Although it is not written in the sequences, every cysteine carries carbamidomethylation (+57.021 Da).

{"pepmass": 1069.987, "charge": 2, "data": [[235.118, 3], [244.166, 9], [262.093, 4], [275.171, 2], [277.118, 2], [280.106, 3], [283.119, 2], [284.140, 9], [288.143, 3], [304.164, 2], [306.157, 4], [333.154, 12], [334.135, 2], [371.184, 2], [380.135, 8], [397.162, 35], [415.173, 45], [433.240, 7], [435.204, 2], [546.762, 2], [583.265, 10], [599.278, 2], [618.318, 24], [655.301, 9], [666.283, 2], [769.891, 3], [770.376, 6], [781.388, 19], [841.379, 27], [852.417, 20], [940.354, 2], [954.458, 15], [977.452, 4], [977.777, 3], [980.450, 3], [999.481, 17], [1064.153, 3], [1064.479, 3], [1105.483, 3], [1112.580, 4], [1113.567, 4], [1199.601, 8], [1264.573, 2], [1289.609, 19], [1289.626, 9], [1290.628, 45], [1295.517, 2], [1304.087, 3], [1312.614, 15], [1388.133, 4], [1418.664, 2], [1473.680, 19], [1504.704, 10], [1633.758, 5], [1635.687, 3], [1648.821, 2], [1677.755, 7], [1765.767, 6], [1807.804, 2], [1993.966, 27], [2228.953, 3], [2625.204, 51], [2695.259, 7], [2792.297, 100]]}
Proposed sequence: NAFEGFNCSLFAYGQTGAGK
Match confidence: 0.99
Alternatives: n/a
Theoretical neutral mass: 2137.9527 Da; Explained intensity: 22%; Bond coverage: 13 of 19; From protein: Kinesin-like protein 6 (NEMVEDRAFT_v1g245960, A7SL10); Protein positions: 94-113; Order not shown by the fragments: N1-A2, G5-F6, N7-C8, G14-Q15, A18-K20
Peak identities:
y3 275.171
y5 433.240
y7 618.318
y8 781.388
y9 852.417
y10 999.481
y11 1112.580
y12 1199.601
y14 1473.680
y16 1677.755
y18(2+) 977.452
b3 333.154
b6 666.283
b8 940.354
b16 1807.804

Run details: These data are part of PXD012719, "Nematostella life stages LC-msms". The sample was obtained from Nematostella vectensis. Proteolytic enzyme: trypsin. Spectrometer: Q Exactive. Fragment m/z values are singly charged equivalents where a charge could be assigned, and as recorded otherwise.